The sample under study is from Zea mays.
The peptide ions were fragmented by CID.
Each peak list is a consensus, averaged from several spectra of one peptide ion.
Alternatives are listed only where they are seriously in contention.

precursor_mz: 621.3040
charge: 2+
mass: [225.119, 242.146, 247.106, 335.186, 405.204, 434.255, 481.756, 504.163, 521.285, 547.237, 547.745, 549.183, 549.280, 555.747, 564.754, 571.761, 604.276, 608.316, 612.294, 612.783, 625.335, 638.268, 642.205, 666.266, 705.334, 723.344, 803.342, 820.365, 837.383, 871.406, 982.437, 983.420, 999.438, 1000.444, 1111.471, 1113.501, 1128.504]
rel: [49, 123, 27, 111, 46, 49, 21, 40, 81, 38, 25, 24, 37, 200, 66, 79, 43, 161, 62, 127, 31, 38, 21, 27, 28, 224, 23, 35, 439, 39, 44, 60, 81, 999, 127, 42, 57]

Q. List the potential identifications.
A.
  LQYNDSSVSTK (99%)

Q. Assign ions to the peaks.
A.
ion	m/z
b2-NH3	225.119
b2	242.146
y3	335.186
b3	405.204
y4	434.255
y5	521.285
y10-H2O++	555.747
y10++	564.754
y6	608.316
prec-H2O++	612.294
prec-NH3++	612.783
y7-H2O	705.334
y7	723.344
y8	837.383
y9-H2O	982.437
y9-NH3	983.420
y9	1000.444
y10-NH3	1111.471
y10	1128.504